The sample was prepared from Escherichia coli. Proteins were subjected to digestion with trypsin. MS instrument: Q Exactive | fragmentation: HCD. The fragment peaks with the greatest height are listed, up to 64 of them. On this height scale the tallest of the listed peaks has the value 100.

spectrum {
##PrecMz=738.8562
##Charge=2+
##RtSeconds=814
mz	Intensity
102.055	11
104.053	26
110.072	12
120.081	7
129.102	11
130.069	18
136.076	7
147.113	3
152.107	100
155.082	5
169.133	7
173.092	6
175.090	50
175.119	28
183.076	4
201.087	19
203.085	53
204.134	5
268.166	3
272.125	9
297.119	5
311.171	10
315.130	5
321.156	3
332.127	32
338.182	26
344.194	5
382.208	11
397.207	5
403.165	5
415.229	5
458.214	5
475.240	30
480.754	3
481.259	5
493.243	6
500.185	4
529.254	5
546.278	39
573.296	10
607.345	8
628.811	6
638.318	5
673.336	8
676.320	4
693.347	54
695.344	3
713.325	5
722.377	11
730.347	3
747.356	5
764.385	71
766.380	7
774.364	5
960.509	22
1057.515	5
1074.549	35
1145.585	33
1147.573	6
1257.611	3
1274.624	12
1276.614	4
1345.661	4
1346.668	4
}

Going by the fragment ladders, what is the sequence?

A neutral mass of 1475.698 Da follows from the precursor at m/z 738.8562 with charge 2+.

The y ladder begins at 19.018 (water plus a proton) and is read from the C-terminus:
y1 175.119: +156.101 = R
y2 338.182: +163.063 = Y
y3 475.240: +137.058 = H
y4 546.278: +71.038 = A
y5 693.347: +147.069 = F
y6 764.385: +71.038 = A
y? 960.509: +196.124 = a mass that would fit P + V
y? 1074.549: +114.040 = N
y? 1145.585: +71.036 = A
y? 1274.624: +129.039 = E
y? 1345.661: +71.037 = A
Subtracting the last y ion from MH+: 131.04 = M

b ions read from the N-terminal end; the starting point is a proton (1.007):
b2 203.085: +202.078 = a mass that would fit A + M, or D + S, or T + T
b3 332.127: +129.042 = E
b4 403.165: +71.038 = A
b? 713.325: +310.160 = residues left unassigned

From these steps alone: MAEAN[196.124]AFAHYR.

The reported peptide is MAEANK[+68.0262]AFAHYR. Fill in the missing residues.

K[+68.0262] accounts for the 196.124 gap (calc. 196.121).
Total: 1475.698 Da calculated, 1475.698 Da from the precursor.

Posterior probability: 0.99
Peak annotations:
mz,ion
102.06,immonium E
104.05,immonium M
110.07,immonium H
120.08,immonium F
136.08,immonium Y
173.09,internal AE-28
175.09,a2
175.12,y1
183.08,internal AE-18
201.09,internal AE
203.09,b2
268.17,internal K[+68.0262]A
272.13,internal AEA
297.12,internal EAN-18
311.17,internal NK[+68.0262]
315.13,internal EAN
321.16,y2-17
332.13,b3
338.18,y2
382.21,internal ANK[+68.0262]
403.17,b4
458.21,y3-17
475.24,y3
480.75,y7^2
500.19,b5-17
529.25,y4-17
546.28,y4
573.30,y9^2
628.81,y10-18^2
673.34,y11^2
676.32,y5-17
693.35,y5
713.33,b6
730.35,p-17^2
747.36,y6-17
764.39,y6
960.51,y7
1057.52,y8-17
1074.55,y8
1145.59,y9
1257.61,y10-17
1274.62,y10
1345.66,y11
1346.67,y11 isotope